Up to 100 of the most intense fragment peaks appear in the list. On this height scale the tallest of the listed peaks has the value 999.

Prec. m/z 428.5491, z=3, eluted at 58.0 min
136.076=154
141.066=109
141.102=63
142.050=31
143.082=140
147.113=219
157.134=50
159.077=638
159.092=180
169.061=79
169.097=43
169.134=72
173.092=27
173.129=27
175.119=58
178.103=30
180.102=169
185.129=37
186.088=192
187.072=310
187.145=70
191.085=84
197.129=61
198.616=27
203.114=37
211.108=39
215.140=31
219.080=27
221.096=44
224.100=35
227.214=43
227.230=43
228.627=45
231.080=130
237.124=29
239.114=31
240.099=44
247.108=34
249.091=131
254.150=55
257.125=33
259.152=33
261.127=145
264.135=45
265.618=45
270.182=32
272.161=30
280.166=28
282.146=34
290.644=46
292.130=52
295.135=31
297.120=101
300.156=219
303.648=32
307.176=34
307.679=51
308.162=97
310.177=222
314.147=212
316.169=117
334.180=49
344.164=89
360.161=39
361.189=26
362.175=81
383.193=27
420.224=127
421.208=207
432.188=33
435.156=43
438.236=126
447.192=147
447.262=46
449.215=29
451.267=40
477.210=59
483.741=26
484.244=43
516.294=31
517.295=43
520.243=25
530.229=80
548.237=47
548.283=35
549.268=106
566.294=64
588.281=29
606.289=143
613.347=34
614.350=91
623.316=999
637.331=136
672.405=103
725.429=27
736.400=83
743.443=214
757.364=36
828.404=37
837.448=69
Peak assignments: y1 147.11, y2 310.18, y3 438.24, y4 566.29, y5 623.32, y6 736.40, y7 837.45, b2 187.07, b3 300.16, b4 447.19, b5 548.24, y3-18 420.22, y3-17 421.21, y3-17(2+) 211.11, y4-18 548.28, y4-17 549.27, y5-17 606.29, y5-17(2+) 303.65, y8-18(2+) 483.74, b2-18 169.06, b3-18 282.15, b4-64 383.19, b5-64 484.24, b5-18 530.23, a2 159.08, a3 272.16, a5 520.24, int AI-28 157.13, int AI 185.13, int GQ 186.09, int TI-28 187.15, int TI-18 197.13, int TI 215.14, int M(+15.99)T-28 221.10, int M(+15.99)T-18 231.08, int M(+15.99)T 249.09, int QQ 257.13, int IM(+15.99) 261.13, int QY-28 264.14, int QY 292.13, int GQQ 314.15, int IM(+15.99)T-18 344.16, int IM(+15.99)T 362.18, int GQQY 477.21, immonium Y 136.08
Rank 1: DAIM(+15.99)TIGQQYK
ID confidence: 0.99
Next best: none in contention
Chemical formula: C55H90N14O19S
Mass error: +2.1 ppm
Explained intensity: 65%
Backbone bonds with an ion: 9 of 10
Order taken from the database: D1-A2

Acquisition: Sampled organism(s): Danio rerio. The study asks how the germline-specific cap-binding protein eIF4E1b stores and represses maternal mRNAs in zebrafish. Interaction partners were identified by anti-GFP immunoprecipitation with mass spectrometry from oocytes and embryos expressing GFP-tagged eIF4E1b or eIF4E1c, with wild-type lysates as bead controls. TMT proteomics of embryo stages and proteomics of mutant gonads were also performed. Proteolytic enzyme: trypsin. How were the ions fragmented? By HCD.